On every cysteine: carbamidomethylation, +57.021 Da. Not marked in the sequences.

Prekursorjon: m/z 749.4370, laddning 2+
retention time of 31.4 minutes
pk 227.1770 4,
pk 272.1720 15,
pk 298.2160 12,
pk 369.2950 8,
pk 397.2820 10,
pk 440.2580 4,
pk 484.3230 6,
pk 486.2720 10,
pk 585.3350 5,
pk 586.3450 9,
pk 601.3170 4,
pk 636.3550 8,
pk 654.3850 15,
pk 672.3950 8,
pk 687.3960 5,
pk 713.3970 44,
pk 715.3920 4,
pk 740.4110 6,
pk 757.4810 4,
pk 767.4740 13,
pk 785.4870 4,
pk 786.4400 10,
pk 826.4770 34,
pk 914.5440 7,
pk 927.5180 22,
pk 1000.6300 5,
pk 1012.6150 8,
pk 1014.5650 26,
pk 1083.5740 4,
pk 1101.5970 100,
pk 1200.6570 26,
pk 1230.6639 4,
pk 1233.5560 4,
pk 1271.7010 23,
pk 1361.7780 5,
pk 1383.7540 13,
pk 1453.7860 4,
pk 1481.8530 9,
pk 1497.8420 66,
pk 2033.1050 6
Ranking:
#1 LLAVSSTIQVVDPR [near certain]
Modifications: none
Chemical formula: C66H116N18O21
Calculated mass: 1496.8562 Da
Mass error: +2.1 ppm
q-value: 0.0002
Species: Phytophthora nicotianae
Stretches of unproven order: V11-D12, P13-R14
Peak identities: 272.1720 is y2, 486.2720 is y4, 585.3350 is y5, 713.3970 is y6, 826.4770 is y7, 927.5180 is y8, 1014.5650 is y9, 1101.5970 is y10, 1200.6570 is y11, 1271.7010 is y12, 636.3550 is y12^2+, 227.1770 is b2, 298.2160 is b3, 397.2820 is b4, 672.3950 is b7, 785.4870 is b8, 1012.6150 is b10, 1083.5740 is y10-H2O, 654.3850 is b7-H2O, 767.4740 is b8-H2O, 757.4810 is a8

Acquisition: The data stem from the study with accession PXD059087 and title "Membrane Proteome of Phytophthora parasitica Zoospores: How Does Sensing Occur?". Species: Phytophthora nicotianae. Sample details: material: zoospore flagella membrane fraction; time: zoospore stage; medium: V8 liquid medium, then 2% water agar for 7 days, zoospores released in water; extract: membrane-enriched (Mem-PER), SDS-PAGE gel band in-gel tryptic digest. Proteolysis: trypsin. What were the spectra measured on? timsTOF Pro.